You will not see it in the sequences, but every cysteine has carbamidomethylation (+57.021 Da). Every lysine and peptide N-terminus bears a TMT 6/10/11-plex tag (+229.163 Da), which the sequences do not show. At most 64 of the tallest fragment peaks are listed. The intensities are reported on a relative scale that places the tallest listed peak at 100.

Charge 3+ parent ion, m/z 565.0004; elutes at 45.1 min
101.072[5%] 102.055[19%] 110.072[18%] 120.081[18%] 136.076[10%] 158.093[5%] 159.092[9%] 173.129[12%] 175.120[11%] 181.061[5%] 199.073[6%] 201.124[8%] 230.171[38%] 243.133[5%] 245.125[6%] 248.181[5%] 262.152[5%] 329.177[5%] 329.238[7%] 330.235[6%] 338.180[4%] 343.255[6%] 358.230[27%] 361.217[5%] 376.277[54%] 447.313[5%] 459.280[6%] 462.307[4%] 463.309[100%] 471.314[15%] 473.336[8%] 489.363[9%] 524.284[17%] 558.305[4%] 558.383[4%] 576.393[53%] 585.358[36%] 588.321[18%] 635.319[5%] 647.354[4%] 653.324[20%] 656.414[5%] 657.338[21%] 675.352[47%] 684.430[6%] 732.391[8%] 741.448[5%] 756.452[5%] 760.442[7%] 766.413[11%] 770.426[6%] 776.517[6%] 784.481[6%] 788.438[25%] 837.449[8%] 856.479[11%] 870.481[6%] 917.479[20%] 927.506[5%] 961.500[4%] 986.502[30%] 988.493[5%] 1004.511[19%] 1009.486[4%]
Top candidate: QTESLESLLSK, 99%
PTMs: only the fixed ones; Molecular formula: C68[13C]8H131N15[15N]2O25; Monoisotopic mass: 1691.9711 Da; Matched intensity: 62%; Taxon: Homo sapiens; Order taken from the database: none
Annotation:
immonium Q 101.072
immonium E 102.055
int. SL-CO 173.129
int. SL 201.124
tag ion 230.171
int. LE 243.133
a1 330.235
b1 358.230
y1 376.277
b2 459.280
y2 463.309
y3-H2O 558.383
y3 576.393
b3 588.321
a4 647.354
b4-H2O 657.338
b4 675.352
a5 760.442
b5-H2O 770.426
y5 776.517
b5 788.438
b6 917.479
b7-H2O 986.502
b7 1004.511

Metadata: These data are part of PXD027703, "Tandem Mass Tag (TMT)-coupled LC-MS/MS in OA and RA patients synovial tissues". The sample originates from Homo sapiens. Sample conditions: run type: fraction series; material: synovial tissue; mixed groups: rheumatoid arthritis pools and osteoarthritis pools; extract: high pH reversed-phase peptide fraction. Enzyme used for proteolysis: trypsin. For these measurements the instrument was Q Exactive and fragmentation was done by HCD.